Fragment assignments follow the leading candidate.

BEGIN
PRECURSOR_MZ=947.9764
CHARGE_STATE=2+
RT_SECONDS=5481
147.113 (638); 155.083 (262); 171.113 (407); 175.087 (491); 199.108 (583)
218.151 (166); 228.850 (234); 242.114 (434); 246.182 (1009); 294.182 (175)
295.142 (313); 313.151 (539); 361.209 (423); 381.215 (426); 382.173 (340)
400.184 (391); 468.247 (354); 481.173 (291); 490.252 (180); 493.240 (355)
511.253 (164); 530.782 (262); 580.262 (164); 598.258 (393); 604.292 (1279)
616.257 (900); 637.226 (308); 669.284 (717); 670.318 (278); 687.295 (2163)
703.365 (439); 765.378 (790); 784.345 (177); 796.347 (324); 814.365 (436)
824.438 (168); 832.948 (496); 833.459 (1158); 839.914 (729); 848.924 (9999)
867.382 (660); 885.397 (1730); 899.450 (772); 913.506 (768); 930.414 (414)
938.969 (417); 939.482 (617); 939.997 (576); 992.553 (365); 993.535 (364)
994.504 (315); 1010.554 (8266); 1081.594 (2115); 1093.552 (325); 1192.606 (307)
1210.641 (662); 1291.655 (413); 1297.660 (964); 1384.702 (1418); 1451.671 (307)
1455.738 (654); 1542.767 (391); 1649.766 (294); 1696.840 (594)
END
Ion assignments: 147.113 y1 +K, 246.182 y2 +V, 361.209 y3 +D, 490.252 y4 +E, 604.292 y5 +N, 703.365 y6 +V, 913.506 y8 +PL, 1010.554 y9 +P, 1081.594 y10 +A, 1210.641 y11 +E, 1297.660 y12 +S, 1384.702 y13 +S, 1455.738 y14 +A, 1542.767 y15 +S, 1696.840 y17 +PG, 848.924 y17²⁺, 899.450 y18²⁺ +T, 199.108 b2 +PT, 511.253 b6, 814.365 b9 +SSE, 885.397 b10 +A, 1291.655 b14, 1649.766 b17 +NED, 992.553 y9-H2O, 993.535 y9-NH3, 839.914 y17-H2O²⁺, 493.240 b6-H2O, 796.347 b9-H2O, 867.382 b10-H2O, 171.113 a2, 938.969 precursor-H2O²⁺, 155.083 PG internal, 242.114 PGS internal, 313.151 PGSA internal, 400.184 PGSAS internal
Likeliest peptide: PTPGSASSEAPPLVNEDVK
ID confidence: 0.99
PTMs: none; Formula: C81H131N21O31; Protein: Dolichyl-diphosphooligosaccharide--protein glycosyltransferase subunit 1 (Rpn1, Q91YQ5); Species: Mus musculus

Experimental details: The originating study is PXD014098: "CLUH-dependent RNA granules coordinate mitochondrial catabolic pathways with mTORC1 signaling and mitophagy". The analysed material came from Mus musculus. The study asks how the mRNA-binding protein CLUH organises mitochondrial metabolism in liver cells in response to nutrients. Label-free proteomics compared primary hepatocytes from liver-specific Cluh knockout mice and wild-type littermates, under basal glucose-rich medium and after 2 h of HBSS starvation. The sample: material: primary hepatocytes; genotype: liver-specific Cluh knockout. The enzyme used for digestion was trypsin. The instrument was Q Exactive, and the fragmentation method was HCD.